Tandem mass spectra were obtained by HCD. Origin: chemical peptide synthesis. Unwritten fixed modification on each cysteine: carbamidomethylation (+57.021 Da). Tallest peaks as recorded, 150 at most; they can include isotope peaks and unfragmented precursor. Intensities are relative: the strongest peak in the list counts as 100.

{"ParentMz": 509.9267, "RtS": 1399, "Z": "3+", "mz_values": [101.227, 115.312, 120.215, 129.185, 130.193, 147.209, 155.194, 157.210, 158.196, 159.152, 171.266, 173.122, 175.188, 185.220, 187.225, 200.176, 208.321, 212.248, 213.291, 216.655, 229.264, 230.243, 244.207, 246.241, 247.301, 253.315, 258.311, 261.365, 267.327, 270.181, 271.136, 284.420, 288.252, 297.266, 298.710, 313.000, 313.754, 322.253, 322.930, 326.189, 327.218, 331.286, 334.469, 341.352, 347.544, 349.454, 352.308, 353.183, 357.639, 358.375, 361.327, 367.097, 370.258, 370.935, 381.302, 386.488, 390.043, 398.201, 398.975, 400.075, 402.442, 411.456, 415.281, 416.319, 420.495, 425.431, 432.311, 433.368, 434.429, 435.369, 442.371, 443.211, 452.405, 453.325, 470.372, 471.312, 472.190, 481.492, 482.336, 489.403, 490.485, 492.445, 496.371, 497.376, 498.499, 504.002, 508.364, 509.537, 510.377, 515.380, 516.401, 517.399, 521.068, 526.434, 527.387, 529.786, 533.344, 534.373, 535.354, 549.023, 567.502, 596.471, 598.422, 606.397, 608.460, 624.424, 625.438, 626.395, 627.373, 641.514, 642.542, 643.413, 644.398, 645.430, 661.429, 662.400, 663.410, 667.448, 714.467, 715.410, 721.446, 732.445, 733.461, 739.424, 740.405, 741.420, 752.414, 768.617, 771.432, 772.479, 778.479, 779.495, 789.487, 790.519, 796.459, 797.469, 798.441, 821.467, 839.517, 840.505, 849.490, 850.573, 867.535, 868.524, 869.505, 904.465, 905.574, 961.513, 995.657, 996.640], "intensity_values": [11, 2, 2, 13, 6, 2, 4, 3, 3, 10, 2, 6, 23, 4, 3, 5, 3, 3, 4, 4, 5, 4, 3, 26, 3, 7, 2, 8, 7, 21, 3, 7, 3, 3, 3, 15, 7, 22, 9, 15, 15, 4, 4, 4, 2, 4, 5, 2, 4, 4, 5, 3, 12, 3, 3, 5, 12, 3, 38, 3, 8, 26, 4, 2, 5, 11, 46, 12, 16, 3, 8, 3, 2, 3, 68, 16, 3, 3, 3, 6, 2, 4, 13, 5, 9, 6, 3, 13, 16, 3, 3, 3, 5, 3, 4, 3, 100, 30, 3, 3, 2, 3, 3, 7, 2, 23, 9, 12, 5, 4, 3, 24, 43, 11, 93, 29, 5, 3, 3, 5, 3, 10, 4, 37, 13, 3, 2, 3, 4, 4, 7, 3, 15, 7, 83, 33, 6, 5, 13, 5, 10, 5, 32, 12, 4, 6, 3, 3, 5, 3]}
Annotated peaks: -
ID: LRAEPGDGAQTWAR, probability 60% / anything else, probability 40%
Measured neutral mass: 1526.758 Da